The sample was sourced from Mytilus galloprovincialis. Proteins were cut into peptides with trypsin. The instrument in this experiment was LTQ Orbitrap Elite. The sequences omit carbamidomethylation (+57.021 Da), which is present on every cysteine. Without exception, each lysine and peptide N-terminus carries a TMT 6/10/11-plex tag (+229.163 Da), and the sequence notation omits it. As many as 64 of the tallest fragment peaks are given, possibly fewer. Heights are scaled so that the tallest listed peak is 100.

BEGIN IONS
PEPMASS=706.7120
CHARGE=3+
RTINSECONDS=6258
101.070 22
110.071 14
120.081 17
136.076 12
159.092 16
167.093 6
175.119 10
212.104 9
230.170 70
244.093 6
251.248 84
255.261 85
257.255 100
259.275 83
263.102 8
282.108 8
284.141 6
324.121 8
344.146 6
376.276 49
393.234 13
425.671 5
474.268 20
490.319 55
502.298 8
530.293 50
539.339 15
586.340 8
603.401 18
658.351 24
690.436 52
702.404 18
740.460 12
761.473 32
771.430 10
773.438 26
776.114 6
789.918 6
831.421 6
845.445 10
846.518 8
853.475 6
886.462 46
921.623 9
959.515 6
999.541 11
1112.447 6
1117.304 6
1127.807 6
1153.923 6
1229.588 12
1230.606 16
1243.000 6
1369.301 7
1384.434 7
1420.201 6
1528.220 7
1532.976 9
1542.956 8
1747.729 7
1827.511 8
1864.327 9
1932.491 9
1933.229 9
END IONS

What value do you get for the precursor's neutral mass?
From (m/z − 1.00728) × 3 we get 2117.114 Da.

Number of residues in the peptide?
It has 14 residues.

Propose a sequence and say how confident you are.
YHQLDIDDQASINK
Posterior probability: 0.99

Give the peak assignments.
y(1) at 376.276; y(2) at 490.319; y(3) at 603.401; y(4) at 690.436; y(5) at 761.473; b(1) at 393.234; b(2) at 530.293; b(3) at 658.351; b(4) at 771.430; b(5) at 886.462; b(6) at 999.541; a(2) at 502.298; internal DID at 344.146; imm(Q) at 101.070; imm(H) at 110.071; imm(Y) at 136.076; cleaved tag at 230.170

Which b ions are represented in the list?
b1, b2, b3, b4, b5 and b6.